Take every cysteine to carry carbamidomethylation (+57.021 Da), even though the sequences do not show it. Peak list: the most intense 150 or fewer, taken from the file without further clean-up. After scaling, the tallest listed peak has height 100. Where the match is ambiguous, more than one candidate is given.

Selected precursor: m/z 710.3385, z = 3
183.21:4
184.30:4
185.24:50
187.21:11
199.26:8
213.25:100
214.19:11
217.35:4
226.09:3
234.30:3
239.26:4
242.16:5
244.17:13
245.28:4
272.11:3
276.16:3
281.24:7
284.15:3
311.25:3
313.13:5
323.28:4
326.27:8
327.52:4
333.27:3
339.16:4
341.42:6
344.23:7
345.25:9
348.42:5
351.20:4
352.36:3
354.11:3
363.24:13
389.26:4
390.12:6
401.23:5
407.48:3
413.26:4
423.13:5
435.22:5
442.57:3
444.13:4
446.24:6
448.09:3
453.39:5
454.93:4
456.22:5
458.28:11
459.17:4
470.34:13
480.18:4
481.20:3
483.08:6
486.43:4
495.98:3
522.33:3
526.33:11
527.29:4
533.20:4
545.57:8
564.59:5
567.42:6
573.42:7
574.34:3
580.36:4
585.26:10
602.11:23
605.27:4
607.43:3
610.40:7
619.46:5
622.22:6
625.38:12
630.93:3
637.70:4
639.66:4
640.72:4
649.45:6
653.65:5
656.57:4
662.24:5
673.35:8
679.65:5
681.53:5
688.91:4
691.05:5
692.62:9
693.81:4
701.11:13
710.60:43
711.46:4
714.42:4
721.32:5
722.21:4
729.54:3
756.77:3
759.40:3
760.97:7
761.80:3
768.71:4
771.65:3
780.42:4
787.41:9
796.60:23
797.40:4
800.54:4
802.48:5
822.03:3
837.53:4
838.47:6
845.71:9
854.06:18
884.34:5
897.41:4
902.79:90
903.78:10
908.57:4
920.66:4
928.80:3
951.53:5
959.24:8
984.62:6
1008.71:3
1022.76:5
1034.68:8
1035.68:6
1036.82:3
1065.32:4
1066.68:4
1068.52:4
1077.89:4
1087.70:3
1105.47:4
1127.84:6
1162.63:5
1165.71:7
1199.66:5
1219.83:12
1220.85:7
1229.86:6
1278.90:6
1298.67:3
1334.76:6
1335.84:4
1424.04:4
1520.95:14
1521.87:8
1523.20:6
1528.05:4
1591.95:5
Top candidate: VLLPDAGEDGGAHEELYSEK (confidence 99%)
PTMs: none; Chemical formula: C92H141N23O35; Share of listed intensity explained: 39%; Bond coverage: 12 of 19; Source protein: UvrABC system protein A (uvrA, Q46577); Taxon: Deinococcus radiodurans; Neutral mass: 2127.994 Da
Labelled peaks: a2+ at 185.24; b2+ at 213.25; y2+ at 276.16; b3+ at 326.27; y3-H2O+ at 345.25; y3+ at 363.24; y4+ at 526.33; y4+ iso1 at 527.29; y17+++ or y11-NH3++ at 602.11; y11++ at 610.40; y15-H2O++ at 787.41; y15++ at 796.60; b16++ at 802.48; y16++ at 854.06; y7+ at 897.41; y17++ at 902.79; y18++ at 959.24; y8+ at 1034.68; y8+ iso1 at 1035.68; y10+ at 1162.63; y11+ at 1219.83; y11+ iso1 at 1220.85; y12+ at 1334.76; y12+ iso1 at 1335.84

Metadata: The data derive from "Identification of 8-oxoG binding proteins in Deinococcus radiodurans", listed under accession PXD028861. Taxon: Deinococcus radiodurans R1 = ATCC 13939 = DSM 20539. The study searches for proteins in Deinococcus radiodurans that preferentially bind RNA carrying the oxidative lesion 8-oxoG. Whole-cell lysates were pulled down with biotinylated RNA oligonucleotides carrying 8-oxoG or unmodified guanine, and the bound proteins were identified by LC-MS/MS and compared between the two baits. Sample details: strain: R1 (ATCC 13939); material: whole-cell lysate; genotype: wild type; treatment: 8-oxoG-modified RNA bait; medium: TGY; time: harvested at OD600 0.8; extract: RNA affinity pull-down eluate. Proteins were subjected to digestion with trypsin. The fragmentation method was HCD. Low-resolution MS/MS; allow 0.5 m/z on fragment masses.